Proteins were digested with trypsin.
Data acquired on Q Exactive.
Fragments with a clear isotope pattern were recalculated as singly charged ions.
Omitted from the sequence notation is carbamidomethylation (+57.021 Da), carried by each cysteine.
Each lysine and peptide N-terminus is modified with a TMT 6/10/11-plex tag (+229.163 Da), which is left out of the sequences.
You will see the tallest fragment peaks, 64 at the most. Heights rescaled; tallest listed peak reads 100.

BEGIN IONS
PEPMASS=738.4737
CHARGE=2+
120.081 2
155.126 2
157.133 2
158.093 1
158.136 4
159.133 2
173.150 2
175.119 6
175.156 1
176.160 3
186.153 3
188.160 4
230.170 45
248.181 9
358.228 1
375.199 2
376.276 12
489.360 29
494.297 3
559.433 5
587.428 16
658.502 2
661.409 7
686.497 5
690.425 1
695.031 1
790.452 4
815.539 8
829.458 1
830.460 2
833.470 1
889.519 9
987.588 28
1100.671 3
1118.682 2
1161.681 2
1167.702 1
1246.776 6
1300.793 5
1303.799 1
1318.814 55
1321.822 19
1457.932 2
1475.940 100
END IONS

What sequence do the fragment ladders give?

The precursor ion (m/z 738.4737, charge 2+) has a neutral mass of 1474.933 Da.

Start at 19.018 (water plus a proton) and follow the y series from the C-terminus:
y1 376.276: +357.258 = K(+229.16)
y2 489.360: +113.084 = L/I
y4 661.409: +172.049 = tentatively D + G, order unknown
y5 790.452: +129.043 = E
y6 889.519: +99.067 = V
Gap between the last y ion and the whole peptide (MH+): 586.42 = K(+229.16) with the terminal +229.16

b series (read from the N-terminus; start 1.007, a proton):
b1 587.428: +586.421 = K(+229.16) with the terminal +229.16
b2 686.497: +99.069 = V
b3 815.539: +129.042 = E
b5 987.588: +172.049 = tentatively D + G, order unknown
b6 1100.671: +113.083 = L/I
MH+ less water exceeds the last b ion by 357.26, corresponding to K(+229.16)

The steps fix KVE[gap 172.049]LK, where a mass stands for residues that they leave open. Any L could be I.

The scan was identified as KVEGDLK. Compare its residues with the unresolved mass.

GD weighs 172.048, for the gap of 172.049.
The whole peptide comes to 1474.933 Da, against 1474.933 measured.

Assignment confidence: strong
Identified fragments: y1 376.28 | y2 489.36 | y4 661.41 | y5 790.45 | y6 889.52 | b1 587.43 | b2 686.50 | b3 815.54 | b5 987.59 | b5^2 494.30 | b6 1100.67 | a1 559.43 | a2 658.50 | parent 1475.94 | intact tag 230.17